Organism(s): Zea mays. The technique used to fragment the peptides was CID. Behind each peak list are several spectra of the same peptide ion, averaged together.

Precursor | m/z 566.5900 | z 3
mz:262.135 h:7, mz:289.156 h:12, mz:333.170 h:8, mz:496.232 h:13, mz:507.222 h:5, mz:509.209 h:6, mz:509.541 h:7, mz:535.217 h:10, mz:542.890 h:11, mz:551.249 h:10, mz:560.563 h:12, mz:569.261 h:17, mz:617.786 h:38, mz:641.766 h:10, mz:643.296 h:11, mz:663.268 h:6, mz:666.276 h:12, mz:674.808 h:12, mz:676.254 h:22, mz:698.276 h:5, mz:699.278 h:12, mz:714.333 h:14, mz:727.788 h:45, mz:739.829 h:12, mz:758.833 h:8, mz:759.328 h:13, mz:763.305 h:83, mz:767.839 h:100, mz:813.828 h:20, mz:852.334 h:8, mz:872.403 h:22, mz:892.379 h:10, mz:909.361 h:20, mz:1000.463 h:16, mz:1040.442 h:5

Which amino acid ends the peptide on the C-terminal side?
K, that is, lysine.

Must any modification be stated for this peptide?
The answer is no.

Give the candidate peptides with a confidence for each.
YGENPHQSAAFYADK
Certainty: confident, 99%
Close rivals: none

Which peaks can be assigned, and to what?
{"y2": 262.14, "y3": 333.17, "y4": 496.23, "y5": 643.30, "y6": 714.33, "y8": 872.40, "y9": 1000.46, "y10(2+)": 569.26, "y11(2+)": 617.79, "y12(2+)": 674.81, "y14(2+)": 767.84, "b6": 698.28, "y14-H2O(2+)": 758.83, "y14-NH3(2+)": 759.33}